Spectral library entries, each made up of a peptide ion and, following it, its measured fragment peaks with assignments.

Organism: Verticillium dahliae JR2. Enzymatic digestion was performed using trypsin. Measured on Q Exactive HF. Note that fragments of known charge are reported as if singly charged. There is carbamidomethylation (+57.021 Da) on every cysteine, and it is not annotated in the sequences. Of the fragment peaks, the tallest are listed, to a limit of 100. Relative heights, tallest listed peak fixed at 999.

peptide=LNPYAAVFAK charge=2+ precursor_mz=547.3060
77.53	34	?
80.67	30	?
83.19	31	?
84.08	45	imm K-NH3
86.10	762	imm L/I
94.84	35	?
98.93	35	?
103.49	31	?
120.08	66	imm F
129.10	59	y1-H2O
130.09	55	y1-NH3
131.06	41	?
136.08	72	imm Y
147.11	154	y1
169.10	40	?
173.13	40	?
180.05	38	?
183.11	386	?
200.14	192	a2
201.12	57	y2-NH3
211.11	281	b2-NH3
218.15	70	y2
228.13	326	b2
233.13	425	PY-CO internal
242.15	53	AAV internal
244.07	36	?
261.12	210	PY internal
332.16	231	PYA internal
349.14	42	?
365.22	263	y3
403.19	310	PYAA internal
464.29	77	y4
473.73	42	?
498.25	57	?
502.27	203	PYAAV internal
535.32	167	y5
590.13	36	?
606.36	668	y6
621.31	55	?
649.33	51	?
769.42	389	y7
866.48	999	y8
ID confidence: near certain, 99%

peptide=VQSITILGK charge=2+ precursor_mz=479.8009
70.07	128	?
72.08	999	imm V
84.04	77	imm Q-NH3
84.08	79	imm K-NH3
86.10	463	imm L/I
101.07	42	imm Q
102.06	45	?
110.07	30	?
117.10	440	?
120.08	85	?
129.10	110	y1-H2O
130.09	40	y1-NH3
136.08	88	?
137.16	19	?
147.11	96	y1
173.13	24	SI-CO internal
175.12	165	?
186.12	44	y2-H2O
187.14	38	IT-CO internal
194.08	93	?
199.18	27	?
200.14	36	a2
201.12	46	SI internal
204.13	245	y2
211.11	310	b2-NH3
215.14	102	IT internal
216.10	23	QS internal
223.06	32	?
228.11	27	?
228.13	348	b2
240.34	20	?
284.16	118	SIT-H2O internal
297.16	45	b3-H2O
302.17	156	SIT internal
310.21	35	?
315.17	31	b3
317.18	24	?
317.22	401	y3
395.19	87	?
397.24	278	?
412.75	27	?
413.20	38	?
415.26	152	SITI internal
430.31	148	y4
439.23	38	?
508.28	79	?
526.29	27	?
528.34	27	?
531.36	236	y5
567.28	79	?
626.37	24	?
627.35	39	?
644.43	86	y6
731.47	694	y7
755.40	30	?
756.39	93	?
841.52	199	y8-H2O
842.50	133	y8-NH3
859.52	47	y8
ID confidence: near certain, 99%